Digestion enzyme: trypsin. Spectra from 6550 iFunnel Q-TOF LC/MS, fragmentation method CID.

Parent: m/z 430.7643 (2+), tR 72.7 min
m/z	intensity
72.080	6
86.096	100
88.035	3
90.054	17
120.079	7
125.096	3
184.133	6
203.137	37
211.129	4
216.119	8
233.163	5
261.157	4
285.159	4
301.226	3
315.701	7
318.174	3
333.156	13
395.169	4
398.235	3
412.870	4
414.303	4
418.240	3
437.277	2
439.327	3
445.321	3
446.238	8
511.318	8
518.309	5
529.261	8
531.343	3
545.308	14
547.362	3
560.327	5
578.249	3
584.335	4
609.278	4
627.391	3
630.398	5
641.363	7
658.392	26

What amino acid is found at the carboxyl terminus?
A, alanine.

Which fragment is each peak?
86.096 imm L/I; 203.137 y2; 658.392 b6; 90.054 y1; 545.308 b5; 333.156 int. FGQ; 446.238 b4; 641.363 b6-NH3; 120.079 imm F; 72.080 imm V; 233.163 a2; 630.398 a6; 261.157 b2; 398.235 int. GQVL; 418.240 a4; 318.174 b3

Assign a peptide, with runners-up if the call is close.
LFGQVLIA, probability 0.99

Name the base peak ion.
What appears at m/z 86.096 is imm L/I, namely the immonium ion of leucine or isoleucine.

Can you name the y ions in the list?
y1 and y2.

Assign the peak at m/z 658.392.
m/z 658.392, ion b6, the first 6 residues (LFGQVL), charge 1+.

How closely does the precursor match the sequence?
The m/z should be 430.7656 in theory, so the error is -3.1 ppm.